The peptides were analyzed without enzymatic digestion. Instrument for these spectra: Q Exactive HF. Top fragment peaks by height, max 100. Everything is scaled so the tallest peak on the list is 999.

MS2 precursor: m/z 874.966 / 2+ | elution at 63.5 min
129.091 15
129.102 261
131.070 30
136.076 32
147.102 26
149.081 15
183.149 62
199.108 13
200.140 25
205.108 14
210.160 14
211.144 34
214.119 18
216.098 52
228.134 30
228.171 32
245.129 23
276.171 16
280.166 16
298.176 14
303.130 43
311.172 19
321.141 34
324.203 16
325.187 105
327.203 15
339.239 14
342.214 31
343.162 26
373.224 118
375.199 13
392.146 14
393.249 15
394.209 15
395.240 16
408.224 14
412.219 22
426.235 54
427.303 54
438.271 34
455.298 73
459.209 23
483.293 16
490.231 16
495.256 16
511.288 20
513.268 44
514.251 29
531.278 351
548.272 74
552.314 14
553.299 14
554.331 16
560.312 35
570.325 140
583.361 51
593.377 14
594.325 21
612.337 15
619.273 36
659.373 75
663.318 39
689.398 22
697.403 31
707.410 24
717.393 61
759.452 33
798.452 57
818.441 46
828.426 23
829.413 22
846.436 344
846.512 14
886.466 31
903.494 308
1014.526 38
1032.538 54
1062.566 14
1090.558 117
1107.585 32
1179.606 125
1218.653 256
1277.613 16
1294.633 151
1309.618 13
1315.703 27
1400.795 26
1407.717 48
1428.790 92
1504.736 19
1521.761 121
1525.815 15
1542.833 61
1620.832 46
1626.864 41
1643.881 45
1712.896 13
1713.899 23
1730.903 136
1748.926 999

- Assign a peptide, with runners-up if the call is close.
  #1 KVNIDFEPFKPINTS [firm]

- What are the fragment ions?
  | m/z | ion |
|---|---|
| 1748.926 | precursor |
| 531.278 | y5 |
| 846.436 | b7 |
| 903.494 | y8 |
| 1218.653 | b10 |
| 1294.633 | y11 |
| 570.325 | b5 |
| 1179.606 | y10 |
| 1521.761 | y13 |
| 373.224 | internal PFK |
| 1090.558 | b9 |
| 325.187 | b3-17 |
| 1428.790 | b12 |
| 659.373 | y6 |
| 455.298 | b4 |
| 717.393 | b6 |
| 1542.833 | b13 |
| 426.235 | internal PINT |
| 1032.538 | y9 |
| 427.303 | a4 |
| 216.098 | internal NT |
| 583.361 | internal PFKPI |
| 1407.717 | y12 |
| 1620.832 | y14 |
| 818.441 | a7 |
| 1643.881 | b14 |
| 513.268 | y5-18 |
| 303.130 | y3-18 |
| 1626.864 | b14-17 |
| 1014.526 | y9-18 |
| 211.144 | b2-17 |
| 438.271 | b4-17 |
| 321.141 | y3 |
| 228.171 | b2 |
| 886.466 | y8-17 |
| 342.214 | b3 |
| 697.403 | internal PFKPIN |
| 228.134 | internal NI |
| 514.251 | y5-17 |
| 1315.703 | b11 |
| 343.162 | internal NID |
| 1400.795 | a12 |
| 200.140 | internal NI-28 |
| 828.426 | b7-18 |
| 245.129 | internal PF |
| 689.398 | a6 |
| 829.413 | b7-17 |
| 1504.736 | y13-17 |
| 214.119 | internal VN |
| 490.231 | internal NIDF |
| 1277.613 | y11-17 |
| 276.171 | internal FK |
| 324.203 | b3-18 |
| 1525.815 | b13-17 |
| 327.203 | internal VNI |
| 339.239 | internal KPI |
| 553.299 | b5-17 |
| 210.160 | b2-18 |
| 392.146 | internal DFE |
| 552.314 | b5-18 |
| 1062.566 | a9 |

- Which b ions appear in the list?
  b2, b3, b4, b5, b6, b7, b9, b10, b11, b12, b13 and b14.

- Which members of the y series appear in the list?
  y3, y5, y6, y8, y9, y10, y11, y12, y13 and y14.

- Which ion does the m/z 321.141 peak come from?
  At m/z 321.141 the ion is y3, which denotes the last 3 residues (NTS), charge 1+.

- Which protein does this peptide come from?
  Eukaryotic peptide chain release factor subunit 1 (ETF1, P62495, Homo sapiens), residues 109 to 123.